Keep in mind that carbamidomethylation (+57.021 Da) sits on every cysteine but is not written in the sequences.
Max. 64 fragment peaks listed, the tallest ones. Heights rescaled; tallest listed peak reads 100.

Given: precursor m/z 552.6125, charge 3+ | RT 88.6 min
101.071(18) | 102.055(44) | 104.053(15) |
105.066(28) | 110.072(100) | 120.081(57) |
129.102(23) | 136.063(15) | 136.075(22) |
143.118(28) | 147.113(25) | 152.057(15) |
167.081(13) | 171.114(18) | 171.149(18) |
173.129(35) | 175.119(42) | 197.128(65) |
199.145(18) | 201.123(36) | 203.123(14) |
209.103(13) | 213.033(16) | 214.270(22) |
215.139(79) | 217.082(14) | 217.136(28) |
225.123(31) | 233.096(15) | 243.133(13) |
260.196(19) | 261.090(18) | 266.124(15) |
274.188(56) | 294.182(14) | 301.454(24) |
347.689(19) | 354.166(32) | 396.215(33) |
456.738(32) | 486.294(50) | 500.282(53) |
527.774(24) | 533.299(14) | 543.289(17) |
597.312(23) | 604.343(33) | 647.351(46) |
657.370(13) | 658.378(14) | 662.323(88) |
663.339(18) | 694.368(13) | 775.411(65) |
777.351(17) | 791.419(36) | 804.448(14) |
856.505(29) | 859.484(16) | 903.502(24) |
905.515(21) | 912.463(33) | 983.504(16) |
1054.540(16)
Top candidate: ELEMVAAHQFPEVR (confidence 0.99)
Formula: C73H114N20O22S
Monoisotopic mass: 1654.8137 Da
Share of listed intensity explained: 48%
Cleavages seen: 9 of 13
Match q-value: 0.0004
Precursor neutral mass: 1654.816 Da
Residues the ladder does not order: E1-L2, E3-V5, P11-E12
Fragment assignments:
| m/z | ion |
|---|---|
| 101.071 | immonium Q |
| 102.055 | a1 |
| 104.053 | immonium M |
| 110.072 | immonium H |
| 120.081 | immonium F |
| 143.118 | int(VA-CO) |
| 171.114 | int(VA) |
| 175.119 | y1 |
| 209.103 | int(AH) |
| 215.139 | a2 |
| 225.123 | b2-H2O |
| 233.096 | int(EM-CO) |
| 243.133 | b2 |
| 261.090 | int(EM) |
| 266.124 | int(HQ) |
| 274.188 | y2 |
| 354.166 | b3-H2O |
| 456.738 | y7^2 |
| 500.282 | y4 |
| 527.774 | y9^2 |
| 647.351 | y5 |
| 775.411 | y6 |
| 912.463 | y7 |
| 983.504 | y8 |
| 1054.540 | y9 |

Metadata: Source species: Sus scrofa domesticus. Cleaved with trypsin. Mass spectrometer Q Exactive HF, fragmentation HCD.